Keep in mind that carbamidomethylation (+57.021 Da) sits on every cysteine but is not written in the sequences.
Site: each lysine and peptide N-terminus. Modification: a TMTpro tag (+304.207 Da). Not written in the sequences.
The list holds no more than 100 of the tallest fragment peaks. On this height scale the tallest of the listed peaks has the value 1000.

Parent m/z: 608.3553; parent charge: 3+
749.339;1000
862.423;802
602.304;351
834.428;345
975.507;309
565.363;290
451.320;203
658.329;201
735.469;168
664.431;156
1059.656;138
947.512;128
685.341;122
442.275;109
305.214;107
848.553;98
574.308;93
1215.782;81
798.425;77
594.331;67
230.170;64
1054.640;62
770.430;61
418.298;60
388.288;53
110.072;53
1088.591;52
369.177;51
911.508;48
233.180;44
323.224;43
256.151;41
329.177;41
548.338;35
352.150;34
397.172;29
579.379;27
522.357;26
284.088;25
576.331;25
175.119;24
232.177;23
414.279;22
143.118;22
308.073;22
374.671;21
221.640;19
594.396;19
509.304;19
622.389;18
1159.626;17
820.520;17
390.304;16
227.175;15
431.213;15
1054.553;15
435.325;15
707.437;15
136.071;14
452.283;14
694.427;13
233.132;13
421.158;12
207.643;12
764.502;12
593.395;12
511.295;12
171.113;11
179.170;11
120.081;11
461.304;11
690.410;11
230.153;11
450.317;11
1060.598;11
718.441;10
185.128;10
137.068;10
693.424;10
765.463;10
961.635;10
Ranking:
* HCM(ox)LLLAVNK (prob. 0.99)
Elemental formula: C68[13C]14H141N17[15N]4O20S2; Theoretical neutral mass: 1822.0454 Da; Organism: Python bivittatus; Observed mass: 1822.044 Da; Order not fixed by the main ion series: none
Assignments: b(3) (749.339) | b(4) (862.423) | b(2) (602.304) | a(4) (834.428) | b(5) (975.507) | y(2) (565.363) | y(1) (451.320) | y(4) (735.469) | y(3) (664.431) | a(5) (947.512) | b(3)-CH4SO (685.341) | b(1) (442.275) | whole tag (305.214) | y(5) (848.553) | a(2) (574.308) | b(4)-CH4SO (798.425) | immonium H (110.072) | b(6) (1088.591) | b(5)-CH4SO (911.508) | y(2)-NH3 (548.338) | a(1) (414.279) | int. AV-CO (143.118) | int. CM(ox) (308.073) | b(1)^2 (221.640) | b(7) (1159.626) | int. LL (227.175) | int. CM(ox)L (421.158) | int. AV (171.113) | a(6) (1060.598) | y(4)-NH3 (718.441) | int. LA (185.128) | y(6) (961.635)

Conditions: The sample was taken from Python bivittatus. Recorded for this sample: material: heart ventricle tissue; mixed: pooled feeding timepoints (TMT multiplex). Peptides were generated by digestion with trypsin. Spectra were acquired on Q Exactive HF-X. Peaks come from MaxQuant's processed lists, in which most multiply charged fragments are given as 1+.